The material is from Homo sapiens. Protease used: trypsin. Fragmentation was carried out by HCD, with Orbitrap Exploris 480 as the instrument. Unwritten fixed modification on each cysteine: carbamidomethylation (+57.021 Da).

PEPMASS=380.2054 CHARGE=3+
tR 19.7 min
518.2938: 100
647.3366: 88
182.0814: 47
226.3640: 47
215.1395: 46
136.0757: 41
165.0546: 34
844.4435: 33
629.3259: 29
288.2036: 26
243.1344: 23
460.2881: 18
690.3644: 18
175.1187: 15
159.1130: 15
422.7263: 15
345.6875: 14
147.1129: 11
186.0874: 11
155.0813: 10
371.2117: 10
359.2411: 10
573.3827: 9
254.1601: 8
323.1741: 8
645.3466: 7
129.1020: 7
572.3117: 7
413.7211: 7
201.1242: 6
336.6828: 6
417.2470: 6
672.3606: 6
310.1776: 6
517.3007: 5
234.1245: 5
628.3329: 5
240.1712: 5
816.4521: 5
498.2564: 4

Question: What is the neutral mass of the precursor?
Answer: 1137.594 Da, calculated as (m/z − 1.00728) × 3.

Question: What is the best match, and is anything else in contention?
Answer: RPHTPTPGIY
Match probability: 99%

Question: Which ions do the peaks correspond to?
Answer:
136.0757: imm(Y)
155.0813: internal PG
182.0814: y1
254.1601: b2
336.6828: b6-H2O^2
345.6875: b6^2
413.7211: b8-H2O^2
422.7263: b8^2
629.3259: y6-H2O
647.3366: y6
672.3606: b6-H2O
690.3644: b6
816.4521: a8
844.4435: b8

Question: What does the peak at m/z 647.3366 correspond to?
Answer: m/z 647.3366 corresponds to y6, i.e. the last 6 residues (PTPGIY), charge 1+.

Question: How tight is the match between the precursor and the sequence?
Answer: Calc. m/z 380.2050, error +1.1 ppm.

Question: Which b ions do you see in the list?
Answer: b2, b6 and b8.